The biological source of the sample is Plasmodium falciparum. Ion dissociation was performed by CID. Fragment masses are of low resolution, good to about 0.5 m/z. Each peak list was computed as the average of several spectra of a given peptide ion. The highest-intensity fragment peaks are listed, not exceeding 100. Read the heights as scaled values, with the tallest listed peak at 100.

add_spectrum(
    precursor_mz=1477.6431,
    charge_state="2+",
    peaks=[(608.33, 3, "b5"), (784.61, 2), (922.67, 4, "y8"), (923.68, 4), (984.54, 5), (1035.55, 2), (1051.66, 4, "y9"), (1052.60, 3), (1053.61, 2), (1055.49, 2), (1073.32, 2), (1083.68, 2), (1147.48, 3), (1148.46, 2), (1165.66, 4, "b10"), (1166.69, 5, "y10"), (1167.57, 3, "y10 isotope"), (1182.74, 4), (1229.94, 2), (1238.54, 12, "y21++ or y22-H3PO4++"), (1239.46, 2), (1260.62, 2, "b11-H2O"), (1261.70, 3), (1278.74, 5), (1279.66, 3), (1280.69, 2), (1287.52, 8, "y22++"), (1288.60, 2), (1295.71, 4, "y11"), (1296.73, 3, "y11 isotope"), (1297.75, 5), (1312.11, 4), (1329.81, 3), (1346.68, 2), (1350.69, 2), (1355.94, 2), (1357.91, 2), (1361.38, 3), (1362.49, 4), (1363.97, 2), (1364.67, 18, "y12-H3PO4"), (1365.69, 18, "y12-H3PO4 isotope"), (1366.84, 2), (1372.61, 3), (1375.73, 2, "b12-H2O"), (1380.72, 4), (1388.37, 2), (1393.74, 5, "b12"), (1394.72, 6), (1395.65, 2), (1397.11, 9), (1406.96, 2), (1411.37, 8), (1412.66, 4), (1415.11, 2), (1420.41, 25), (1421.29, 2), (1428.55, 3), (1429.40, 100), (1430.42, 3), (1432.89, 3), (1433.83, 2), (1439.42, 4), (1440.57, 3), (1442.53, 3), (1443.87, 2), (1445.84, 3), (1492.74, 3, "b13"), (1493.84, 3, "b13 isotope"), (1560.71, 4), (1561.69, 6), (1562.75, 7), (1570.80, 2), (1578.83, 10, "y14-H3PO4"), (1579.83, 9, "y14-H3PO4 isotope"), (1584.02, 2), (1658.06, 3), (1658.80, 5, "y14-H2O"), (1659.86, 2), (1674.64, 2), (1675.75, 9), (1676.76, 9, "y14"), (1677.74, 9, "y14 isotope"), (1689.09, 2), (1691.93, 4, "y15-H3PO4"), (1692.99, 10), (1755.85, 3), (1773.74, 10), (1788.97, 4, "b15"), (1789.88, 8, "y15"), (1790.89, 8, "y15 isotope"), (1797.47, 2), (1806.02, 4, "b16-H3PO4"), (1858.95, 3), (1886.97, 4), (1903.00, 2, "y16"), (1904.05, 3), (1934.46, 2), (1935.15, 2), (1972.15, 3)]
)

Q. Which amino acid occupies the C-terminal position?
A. Lysine (K)

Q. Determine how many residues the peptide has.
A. 25 amino acid residues.

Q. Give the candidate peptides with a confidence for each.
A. M[Oxidation]SFPETVDEILDVS[Phospho]EDEGEELISFK
Chance of being right: 98%